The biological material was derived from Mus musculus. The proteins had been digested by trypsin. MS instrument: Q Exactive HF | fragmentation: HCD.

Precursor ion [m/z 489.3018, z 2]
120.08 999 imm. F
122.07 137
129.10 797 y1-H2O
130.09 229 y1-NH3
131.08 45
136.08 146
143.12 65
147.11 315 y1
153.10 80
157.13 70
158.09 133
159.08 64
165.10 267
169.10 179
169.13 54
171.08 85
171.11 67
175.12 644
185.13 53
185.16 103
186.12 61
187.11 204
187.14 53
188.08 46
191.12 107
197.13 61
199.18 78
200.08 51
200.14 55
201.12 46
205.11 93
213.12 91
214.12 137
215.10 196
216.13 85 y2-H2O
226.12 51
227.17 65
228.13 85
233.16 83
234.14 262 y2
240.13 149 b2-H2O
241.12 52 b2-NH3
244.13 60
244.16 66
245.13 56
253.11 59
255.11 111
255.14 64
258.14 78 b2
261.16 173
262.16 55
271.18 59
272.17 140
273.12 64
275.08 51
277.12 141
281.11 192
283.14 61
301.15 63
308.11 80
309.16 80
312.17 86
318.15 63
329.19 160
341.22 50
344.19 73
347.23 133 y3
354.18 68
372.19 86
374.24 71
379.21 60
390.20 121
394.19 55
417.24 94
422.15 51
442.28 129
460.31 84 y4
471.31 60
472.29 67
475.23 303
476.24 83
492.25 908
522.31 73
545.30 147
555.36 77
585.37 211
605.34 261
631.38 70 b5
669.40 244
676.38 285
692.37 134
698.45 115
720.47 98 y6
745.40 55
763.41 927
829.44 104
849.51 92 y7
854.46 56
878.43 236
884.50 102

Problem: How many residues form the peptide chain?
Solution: 8 residues in total.

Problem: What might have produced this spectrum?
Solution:
1. KEFILLSK	99%

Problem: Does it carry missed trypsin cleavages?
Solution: 1, on the C-terminal side of K1.